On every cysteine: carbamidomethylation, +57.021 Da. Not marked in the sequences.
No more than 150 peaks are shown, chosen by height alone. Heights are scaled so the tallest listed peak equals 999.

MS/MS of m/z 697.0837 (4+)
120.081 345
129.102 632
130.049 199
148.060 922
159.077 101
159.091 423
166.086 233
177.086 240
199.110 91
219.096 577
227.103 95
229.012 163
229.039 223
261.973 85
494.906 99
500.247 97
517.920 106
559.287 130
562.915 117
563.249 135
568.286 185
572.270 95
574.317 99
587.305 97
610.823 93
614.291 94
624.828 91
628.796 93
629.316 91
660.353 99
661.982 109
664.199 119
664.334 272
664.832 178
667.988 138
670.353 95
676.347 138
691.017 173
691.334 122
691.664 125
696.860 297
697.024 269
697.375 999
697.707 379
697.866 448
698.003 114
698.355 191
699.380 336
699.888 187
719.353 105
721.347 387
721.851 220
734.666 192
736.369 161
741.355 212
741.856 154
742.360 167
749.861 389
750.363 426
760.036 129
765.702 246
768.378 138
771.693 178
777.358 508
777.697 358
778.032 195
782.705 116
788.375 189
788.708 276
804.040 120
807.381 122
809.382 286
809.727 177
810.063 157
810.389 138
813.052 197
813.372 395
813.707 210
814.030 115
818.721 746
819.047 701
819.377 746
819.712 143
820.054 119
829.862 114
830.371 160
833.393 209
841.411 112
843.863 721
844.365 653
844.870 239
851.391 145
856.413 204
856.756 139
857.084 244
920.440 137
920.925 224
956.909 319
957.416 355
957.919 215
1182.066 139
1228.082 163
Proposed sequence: KFQGIKHECQANGPEDLNRACIAE
ID confidence: 90%
PTMs: only the fixed ones
Elemental formula: C116H185N37O39S2
Monoisotopic mass: 2784.3072 Da
Mass error: -0.5 ppm
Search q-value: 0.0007
From protein: Destrin (DSTN, P60981)
Stretches of unproven order: K1-A11, P14-D16, A20-C21
Peak assignments: 120.081 [immonium F]; 130.049 [y(1)-H2O]; 148.060 [y(1)]; 219.096 [y(2)]; 500.247 [b(13)+++]; 563.249 [y(5)]; 664.334 [b(11)++]; 664.832 [b(11)++ iso1]; 719.353 [y(6)]; 721.347 [b(12)++]; 721.851 [b(12)++ iso1]; 741.355 [b(13)-NH3++]; 741.856 [b(13)-NH3++ iso1]; 742.360 [b(13)-NH3++ iso2]; 749.861 [b(13)++]; 750.363 [b(13)++ iso1]; 818.721 [b(21)+++]; 833.393 [y(7)]; 856.413 [b(22)+++]; 920.440 [b(16)++]

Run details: Species: Homo sapiens. Sample conditions: material: frontal cortex; clinical group: Alzheimer's disease. Peptides were produced with Lys-N as the protease. Instrument = Orbitrap Eclipse; fragmentation = HCD.